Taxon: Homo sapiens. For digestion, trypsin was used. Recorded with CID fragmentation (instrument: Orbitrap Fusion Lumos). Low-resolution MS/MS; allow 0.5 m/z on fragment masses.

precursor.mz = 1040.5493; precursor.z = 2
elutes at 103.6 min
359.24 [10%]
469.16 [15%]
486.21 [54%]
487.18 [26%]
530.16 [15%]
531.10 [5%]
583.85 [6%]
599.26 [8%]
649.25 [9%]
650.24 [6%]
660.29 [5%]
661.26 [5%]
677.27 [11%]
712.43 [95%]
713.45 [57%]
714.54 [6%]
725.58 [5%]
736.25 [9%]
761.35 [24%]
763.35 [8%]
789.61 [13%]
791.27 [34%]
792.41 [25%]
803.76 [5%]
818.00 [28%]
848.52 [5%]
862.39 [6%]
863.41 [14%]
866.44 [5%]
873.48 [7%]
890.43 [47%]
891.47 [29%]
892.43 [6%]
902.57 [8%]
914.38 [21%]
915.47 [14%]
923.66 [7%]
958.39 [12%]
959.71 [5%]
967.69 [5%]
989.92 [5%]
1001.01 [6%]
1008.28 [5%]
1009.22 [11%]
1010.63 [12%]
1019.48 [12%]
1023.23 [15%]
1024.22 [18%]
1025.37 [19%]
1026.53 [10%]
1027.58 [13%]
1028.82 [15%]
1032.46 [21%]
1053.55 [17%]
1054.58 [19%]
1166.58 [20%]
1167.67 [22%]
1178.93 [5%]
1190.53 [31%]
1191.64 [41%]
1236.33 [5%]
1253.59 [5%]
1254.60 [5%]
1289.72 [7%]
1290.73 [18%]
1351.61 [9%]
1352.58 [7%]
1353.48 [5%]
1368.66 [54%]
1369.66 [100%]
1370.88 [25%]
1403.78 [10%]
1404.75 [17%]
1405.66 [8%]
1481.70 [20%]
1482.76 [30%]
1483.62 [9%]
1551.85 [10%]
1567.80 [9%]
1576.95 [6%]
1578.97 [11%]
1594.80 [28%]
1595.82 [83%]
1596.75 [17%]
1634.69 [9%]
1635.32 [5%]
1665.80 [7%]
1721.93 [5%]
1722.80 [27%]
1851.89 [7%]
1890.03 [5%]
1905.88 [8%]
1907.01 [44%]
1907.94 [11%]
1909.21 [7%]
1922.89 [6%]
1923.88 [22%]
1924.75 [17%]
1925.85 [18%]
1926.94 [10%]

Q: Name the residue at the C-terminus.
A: Arginine, written R.

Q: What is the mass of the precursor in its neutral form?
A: With 1.00728 as the proton mass, (m/z − 1.00728) × 2 = 2079.084 Da.

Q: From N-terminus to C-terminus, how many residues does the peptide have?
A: A total of 16 residues.

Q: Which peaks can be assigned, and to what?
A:
712.43 y6
713.45 y6 isotope
1368.66 b10
486.21 y4
890.43 b6
791.27 b5
1190.53 y10
891.47 b6 isotope
1594.80 b12
914.38 y8
1166.58 b8
1481.70 b11
1053.55 b7
530.16 b3
469.16 y4-NH3
915.47 y8 isotope
1027.58 y9
677.27 b4
1403.78 y12
359.24 b1
1351.61 b10-NH3
649.25 a4
763.35 a5
1905.88 b15
599.26 y5
1352.58 b10-NH3 isotope
1289.72 y11
873.48 b6-NH3
862.39 a6
531.10 b3 isotope
1253.59 b9
1721.93 y15
660.29 b4-NH3
1254.60 b9 isotope

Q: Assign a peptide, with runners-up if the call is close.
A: [+229.1629]-EGNFNVYLSDLIPVDR, very strong, 99%

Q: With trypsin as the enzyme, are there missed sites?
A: No.

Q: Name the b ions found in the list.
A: b1, b3, b4, b5, b6, b7, b8, b9, b10, b11, b12 and b15.

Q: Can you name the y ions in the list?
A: y4, y5, y6, y8, y9, y10, y11, y12 and y15.